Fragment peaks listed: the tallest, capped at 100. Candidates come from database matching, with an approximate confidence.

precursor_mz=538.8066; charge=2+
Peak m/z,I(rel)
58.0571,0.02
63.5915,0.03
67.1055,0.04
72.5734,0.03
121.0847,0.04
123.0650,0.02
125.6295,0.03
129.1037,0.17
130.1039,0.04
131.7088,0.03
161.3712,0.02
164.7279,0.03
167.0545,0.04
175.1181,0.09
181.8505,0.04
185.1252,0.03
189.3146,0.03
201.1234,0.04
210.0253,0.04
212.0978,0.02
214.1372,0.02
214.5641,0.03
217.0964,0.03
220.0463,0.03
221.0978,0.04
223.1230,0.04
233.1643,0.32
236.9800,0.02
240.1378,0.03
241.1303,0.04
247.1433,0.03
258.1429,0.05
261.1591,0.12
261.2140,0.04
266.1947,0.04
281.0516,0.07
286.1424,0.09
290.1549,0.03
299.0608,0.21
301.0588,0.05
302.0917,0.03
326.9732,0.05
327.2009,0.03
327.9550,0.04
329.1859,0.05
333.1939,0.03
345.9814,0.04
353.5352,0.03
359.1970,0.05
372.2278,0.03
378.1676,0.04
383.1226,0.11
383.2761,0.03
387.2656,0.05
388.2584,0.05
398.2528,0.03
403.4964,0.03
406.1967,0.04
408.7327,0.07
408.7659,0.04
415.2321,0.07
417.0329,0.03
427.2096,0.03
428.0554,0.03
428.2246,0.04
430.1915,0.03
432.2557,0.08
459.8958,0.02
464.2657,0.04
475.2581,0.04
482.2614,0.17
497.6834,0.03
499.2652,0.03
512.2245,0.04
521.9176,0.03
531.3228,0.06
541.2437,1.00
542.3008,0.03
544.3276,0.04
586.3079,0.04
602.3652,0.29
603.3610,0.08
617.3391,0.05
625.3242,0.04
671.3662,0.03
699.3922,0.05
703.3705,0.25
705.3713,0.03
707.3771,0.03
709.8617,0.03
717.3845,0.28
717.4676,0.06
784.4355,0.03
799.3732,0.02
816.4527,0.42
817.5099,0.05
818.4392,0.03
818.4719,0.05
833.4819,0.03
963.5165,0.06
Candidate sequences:
* LFVDAVKER [very high]
Modified residues: none; Molecular formula: C49H81N13O14; Theoretical neutral mass: 1075.6026 Da; Matched intensity: 31%; Bond coverage: 7 of 8; Protein match: RRM domain-containing protein (CHLRE_02g104650v5, A0A2K3E2H4); Location: 759-767; Taxon: Chlamydomonas reinhardtii; Order not shown by the fragments: K7-E8
Assigned peaks:
y(1): 175.1181
a(2): 233.1643
b(2): 261.1591
y(6)++: 359.1970
y(7)++: 408.7327
y(3)-NH3: 415.2321
y(3): 432.2557
b(4): 475.2581
y(8)++: 482.2614
y(4): 531.3228
y(5): 602.3652
y(6): 717.3845
y(7): 816.4527
y(8): 963.5165

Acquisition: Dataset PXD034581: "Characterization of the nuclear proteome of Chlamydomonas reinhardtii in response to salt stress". The sample was sourced from Chlamydomonas reinhardtii. Sample details: strain: CC-503 cw92 mt+; material: cells; extract: nuclear proteins; medium: TAP medium; time: 24 h. The proteins had been digested by trypsin. MS used: maXis.